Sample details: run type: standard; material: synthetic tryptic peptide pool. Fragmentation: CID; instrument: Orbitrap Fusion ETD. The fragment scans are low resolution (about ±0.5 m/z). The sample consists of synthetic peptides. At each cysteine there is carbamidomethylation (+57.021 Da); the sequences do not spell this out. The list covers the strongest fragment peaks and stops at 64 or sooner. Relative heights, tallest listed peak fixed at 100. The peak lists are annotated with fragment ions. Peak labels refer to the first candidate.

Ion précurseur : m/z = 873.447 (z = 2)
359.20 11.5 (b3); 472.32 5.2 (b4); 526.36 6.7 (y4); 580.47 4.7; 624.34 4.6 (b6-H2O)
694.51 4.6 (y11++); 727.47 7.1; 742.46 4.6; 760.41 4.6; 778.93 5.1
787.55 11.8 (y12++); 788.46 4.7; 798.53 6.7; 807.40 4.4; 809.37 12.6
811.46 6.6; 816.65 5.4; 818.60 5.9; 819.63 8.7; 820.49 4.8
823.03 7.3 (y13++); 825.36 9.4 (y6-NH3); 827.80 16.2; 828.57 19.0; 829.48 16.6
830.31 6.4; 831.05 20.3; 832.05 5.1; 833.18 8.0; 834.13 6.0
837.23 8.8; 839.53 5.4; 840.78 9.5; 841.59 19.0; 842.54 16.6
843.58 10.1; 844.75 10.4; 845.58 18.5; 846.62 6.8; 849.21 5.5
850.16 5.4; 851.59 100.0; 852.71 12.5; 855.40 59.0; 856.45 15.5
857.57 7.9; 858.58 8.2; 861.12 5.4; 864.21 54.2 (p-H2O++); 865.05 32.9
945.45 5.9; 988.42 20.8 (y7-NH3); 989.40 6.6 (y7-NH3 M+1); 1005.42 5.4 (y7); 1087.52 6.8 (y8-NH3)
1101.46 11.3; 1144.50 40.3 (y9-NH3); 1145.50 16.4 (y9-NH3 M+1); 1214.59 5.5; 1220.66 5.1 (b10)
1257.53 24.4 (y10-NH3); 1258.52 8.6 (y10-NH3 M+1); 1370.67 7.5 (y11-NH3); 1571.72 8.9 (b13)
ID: TAWILGVYCRTYSR, firm, 99%
Formula: C79H120N22O21S
Monoisotopic mass: 1744.8719 Da
Explained intensity: 32%
Bonds covered: 7 of 13
Residues whose order the peaks leave open: L5-V7, Y8-R10, T11-S13